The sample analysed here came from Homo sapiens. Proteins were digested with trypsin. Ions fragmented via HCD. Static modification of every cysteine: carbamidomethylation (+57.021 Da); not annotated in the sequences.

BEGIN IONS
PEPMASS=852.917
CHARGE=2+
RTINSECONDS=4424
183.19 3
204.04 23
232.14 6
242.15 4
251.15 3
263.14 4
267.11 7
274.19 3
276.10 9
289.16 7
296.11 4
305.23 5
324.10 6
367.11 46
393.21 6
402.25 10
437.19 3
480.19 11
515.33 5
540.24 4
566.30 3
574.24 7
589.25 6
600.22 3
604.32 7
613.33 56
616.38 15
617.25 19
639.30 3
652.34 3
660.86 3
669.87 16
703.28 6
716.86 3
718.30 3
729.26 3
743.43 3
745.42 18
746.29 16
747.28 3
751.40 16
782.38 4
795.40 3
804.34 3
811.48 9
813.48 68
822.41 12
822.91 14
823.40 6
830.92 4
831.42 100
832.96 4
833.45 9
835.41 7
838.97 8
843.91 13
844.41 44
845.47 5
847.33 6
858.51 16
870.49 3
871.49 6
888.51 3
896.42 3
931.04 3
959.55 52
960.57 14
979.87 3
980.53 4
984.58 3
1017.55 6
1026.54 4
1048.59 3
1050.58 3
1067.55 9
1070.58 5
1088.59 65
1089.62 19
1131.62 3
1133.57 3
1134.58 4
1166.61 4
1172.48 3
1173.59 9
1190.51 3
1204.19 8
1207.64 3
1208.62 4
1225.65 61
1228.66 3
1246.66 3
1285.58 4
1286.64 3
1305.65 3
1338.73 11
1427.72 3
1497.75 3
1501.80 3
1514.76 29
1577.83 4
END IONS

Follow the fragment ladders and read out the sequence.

The 2+ precursor at m/z 852.917 corresponds to a neutral mass of 1703.819 Da.

y series, reading in from the C-terminus, initial value water plus a proton (19.018):
y2 289.16: +270.14 = maybe N + R; order not shown
y3 402.25: +113.09 = L/I
y4 515.33: +113.08 = L/I
y5 616.38: +101.05 = T
y6 745.42: +129.04 = E
y7 858.51: +113.09 = L/I
y8 959.55: +101.04 = T
y9 1088.59: +129.04 = E
y10 1225.65: +137.06 = H
y11 1338.73: +113.08 = L/I
y12 1501.80: +163.07 = Y
Remainder from the last y ion to MH+: 203.03 = C(+57.02) with the terminal +43.01

Reading the b ions from the N-terminus, with a proton (1.007) as the start:
b1 204.04: +203.03 = C(+57.02) with the terminal +43.01
b2 367.11: +163.07 = Y
b3 480.19: +113.08 = L/I
b4 617.25: +137.06 = H
b5 746.29: +129.04 = E
b6 847.33: +101.04 = T
b 1190.51: +343.18 = a gap, left open

Partial sequence: (carb)-CYLHETLETLL[270.14]. L = Leu or Ile.

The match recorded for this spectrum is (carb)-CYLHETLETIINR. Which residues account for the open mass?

270.14 = NR (calculated 270.144)
Calculated mass 1703.830 Da; observed 1703.819 Da.

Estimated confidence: firm, 99%
Peak identities: y9 at 1088.59; y10 at 1225.65; y10^2 at 613.33; y8 at 959.55; b2 at 367.11; precursor-17^2 at 844.41; b1 at 204.04; b4 at 617.25; y6 at 745.42; y12^2 at 751.40; y7 at 858.51; b5 at 746.29; y11^2 at 669.87; y5 at 616.38; precursor-18^2 at 843.91; y11 at 1338.73; b3 at 480.19; y3 at 402.25; y10-18^2 at 604.32; y2 at 289.16; HE internal at 267.11; a4 at 589.25; b6 at 847.33; y9-18 at 1070.58; y4 at 515.33; b10-18 at 1285.58; y10-17 at 1208.62; LH internal at 251.15; y12 at 1501.80; b9 at 1190.51; y11-18^2 at 660.86; y10-18 at 1207.64; a5 at 718.30